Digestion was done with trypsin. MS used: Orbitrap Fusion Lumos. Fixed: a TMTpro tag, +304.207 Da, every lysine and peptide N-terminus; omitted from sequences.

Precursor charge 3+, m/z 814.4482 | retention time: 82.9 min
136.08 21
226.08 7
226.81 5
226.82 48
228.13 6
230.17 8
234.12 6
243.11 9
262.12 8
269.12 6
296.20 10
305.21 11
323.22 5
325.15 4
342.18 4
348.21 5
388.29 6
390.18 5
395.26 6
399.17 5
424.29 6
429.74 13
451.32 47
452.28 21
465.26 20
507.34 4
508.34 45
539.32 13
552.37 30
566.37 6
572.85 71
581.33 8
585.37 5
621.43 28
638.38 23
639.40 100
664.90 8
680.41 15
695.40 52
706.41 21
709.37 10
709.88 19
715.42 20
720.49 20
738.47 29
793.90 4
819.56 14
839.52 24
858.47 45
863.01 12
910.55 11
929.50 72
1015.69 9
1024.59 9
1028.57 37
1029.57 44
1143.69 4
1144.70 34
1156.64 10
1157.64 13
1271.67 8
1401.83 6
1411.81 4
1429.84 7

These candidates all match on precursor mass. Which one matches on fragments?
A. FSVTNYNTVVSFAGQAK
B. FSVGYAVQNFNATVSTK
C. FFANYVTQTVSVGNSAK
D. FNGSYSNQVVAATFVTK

The answer is B.

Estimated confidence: 99%
Fragment annotation:
* 136.08 = Y immonium
* 228.13 = internal-VQ
* 234.12 = internal-NF-CO
* 243.11 = internal-QN
* 262.12 = internal-NF
* 305.21 = tag ion
* 342.18 = internal-VQN
* 390.18 = internal-QNF
* 424.29 = a1
* 451.32 = y1
* 452.28 = b1
* 539.32 = b2
* 552.37 = y2
* 638.38 = b3
* 639.40 = y3
* 695.40 = b4
* 738.47 = y4
* 839.52 = y5
* 858.47 = b5
* 910.55 = y6
* 929.50 = b6
* 1024.59 = y7
* 1028.57 = b7
* 1029.57 = b7 13C
* 1156.64 = b8
* 1157.64 = b8 13C